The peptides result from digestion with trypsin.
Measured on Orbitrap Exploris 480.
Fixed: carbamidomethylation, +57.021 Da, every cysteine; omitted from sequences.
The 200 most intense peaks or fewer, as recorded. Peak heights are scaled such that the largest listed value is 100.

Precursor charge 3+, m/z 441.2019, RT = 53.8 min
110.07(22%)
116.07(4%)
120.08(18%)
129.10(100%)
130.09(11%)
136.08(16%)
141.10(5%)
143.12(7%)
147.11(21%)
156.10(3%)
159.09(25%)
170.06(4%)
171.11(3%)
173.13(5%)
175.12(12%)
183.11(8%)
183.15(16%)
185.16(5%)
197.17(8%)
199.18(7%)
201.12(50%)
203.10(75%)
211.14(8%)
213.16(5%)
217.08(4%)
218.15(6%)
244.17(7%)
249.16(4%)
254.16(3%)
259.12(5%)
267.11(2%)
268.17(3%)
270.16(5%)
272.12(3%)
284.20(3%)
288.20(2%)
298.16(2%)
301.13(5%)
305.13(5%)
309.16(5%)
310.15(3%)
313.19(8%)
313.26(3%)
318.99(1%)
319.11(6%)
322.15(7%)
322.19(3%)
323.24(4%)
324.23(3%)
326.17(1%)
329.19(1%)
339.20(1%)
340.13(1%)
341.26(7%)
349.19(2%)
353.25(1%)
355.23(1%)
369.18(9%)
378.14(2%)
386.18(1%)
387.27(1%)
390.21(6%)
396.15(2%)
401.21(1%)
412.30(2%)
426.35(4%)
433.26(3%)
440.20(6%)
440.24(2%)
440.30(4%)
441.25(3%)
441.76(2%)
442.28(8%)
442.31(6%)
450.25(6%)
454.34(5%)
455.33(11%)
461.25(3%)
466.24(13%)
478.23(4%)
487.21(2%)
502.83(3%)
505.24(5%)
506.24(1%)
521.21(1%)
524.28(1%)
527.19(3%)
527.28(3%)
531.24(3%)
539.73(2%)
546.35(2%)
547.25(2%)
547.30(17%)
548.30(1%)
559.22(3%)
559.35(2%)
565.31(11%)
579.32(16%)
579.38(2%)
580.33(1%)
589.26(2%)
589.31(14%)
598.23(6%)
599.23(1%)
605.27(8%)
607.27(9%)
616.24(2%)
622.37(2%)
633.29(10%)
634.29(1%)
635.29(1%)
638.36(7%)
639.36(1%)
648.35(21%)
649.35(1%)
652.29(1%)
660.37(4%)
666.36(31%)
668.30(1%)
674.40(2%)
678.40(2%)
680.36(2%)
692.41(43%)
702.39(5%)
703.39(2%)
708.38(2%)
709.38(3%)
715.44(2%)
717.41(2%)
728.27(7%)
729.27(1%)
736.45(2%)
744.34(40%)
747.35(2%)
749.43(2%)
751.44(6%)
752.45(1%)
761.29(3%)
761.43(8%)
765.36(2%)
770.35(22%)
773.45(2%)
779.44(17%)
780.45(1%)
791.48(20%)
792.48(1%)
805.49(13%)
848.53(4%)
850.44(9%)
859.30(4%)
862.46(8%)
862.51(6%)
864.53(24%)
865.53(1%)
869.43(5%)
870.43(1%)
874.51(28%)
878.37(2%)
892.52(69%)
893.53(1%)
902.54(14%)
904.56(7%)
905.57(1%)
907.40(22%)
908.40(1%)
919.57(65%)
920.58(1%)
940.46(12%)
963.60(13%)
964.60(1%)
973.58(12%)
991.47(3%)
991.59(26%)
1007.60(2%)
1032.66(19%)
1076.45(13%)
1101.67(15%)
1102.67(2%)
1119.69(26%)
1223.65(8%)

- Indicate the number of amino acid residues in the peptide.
  Its length is 10 residues.

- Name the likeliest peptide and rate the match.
  DLWYHEEMAK
Estimated probability: 99%
Close rivals: none

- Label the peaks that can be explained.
  147.11,y1
218.15,y2
349.19,y3
478.23,y4
607.27,y5
744.34,y6
907.40,y7
547.25,y8++
487.21,b7++
129.10,y1-H2O
130.09,y1-NH3
1076.45,y8-NH3
201.12,a2
110.07,Imm-H
136.08,Imm-Y
159.09,Imm-W
908.40,y7 M+1

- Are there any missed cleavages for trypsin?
  No, none.

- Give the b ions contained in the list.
  b7.

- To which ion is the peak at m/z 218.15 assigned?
  The ion at m/z 218.15 is y2, corresponding to the last 2 residues (AK), charge 1+.

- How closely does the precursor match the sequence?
  Using the theoretical m/z of 441.2009, one obtains an error of +2.3 ppm.